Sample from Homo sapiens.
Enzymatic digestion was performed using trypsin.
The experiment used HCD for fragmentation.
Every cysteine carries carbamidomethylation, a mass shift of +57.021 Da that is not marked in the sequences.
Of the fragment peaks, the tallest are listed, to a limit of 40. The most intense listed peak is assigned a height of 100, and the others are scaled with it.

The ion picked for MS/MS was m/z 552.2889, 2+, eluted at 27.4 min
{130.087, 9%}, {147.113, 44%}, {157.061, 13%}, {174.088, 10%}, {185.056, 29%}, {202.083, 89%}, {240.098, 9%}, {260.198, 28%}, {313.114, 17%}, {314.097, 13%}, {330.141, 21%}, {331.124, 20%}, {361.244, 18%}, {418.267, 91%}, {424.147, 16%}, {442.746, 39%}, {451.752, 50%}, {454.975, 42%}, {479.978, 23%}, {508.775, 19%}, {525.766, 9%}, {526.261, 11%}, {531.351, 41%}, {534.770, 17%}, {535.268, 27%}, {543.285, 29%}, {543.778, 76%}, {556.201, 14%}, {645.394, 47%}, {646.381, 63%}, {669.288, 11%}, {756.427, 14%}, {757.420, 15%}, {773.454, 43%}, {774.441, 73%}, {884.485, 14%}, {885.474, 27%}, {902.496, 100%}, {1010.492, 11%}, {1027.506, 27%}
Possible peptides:
1. SNQQN[+0.9840]LGTIK (prob. 45%)
2. SNQQ[+0.9840]NLGTIK (prob. 30%)
3. SNQ[+0.9840]QNLGTIK (prob. 25%)
Taxon: Homo sapiens | Neutral mass: 1102.563 Da
Marked peaks (best match): 130.087 y1-NH3 | 147.113 y1 | 174.088 a2 | 185.056 b2-NH3 | 202.083 b2 | 260.198 y2 | 313.114 b3-NH3 | 330.141 b3 | 361.244 y3 | 418.267 y4 | 442.746 y8-H2O^2 | 451.752 y8^2 | 508.775 y9^2 | 531.351 y5 | 543.285 prec-H2O^2 | 543.778 prec-NH3^2 | 556.201 b5-NH3 | 646.381 y6 | 669.288 b6-NH3 | 756.427 y7-H2O | 774.441 y7 | 884.485 y8-H2O | 885.474 y8-NH3 | 902.496 y8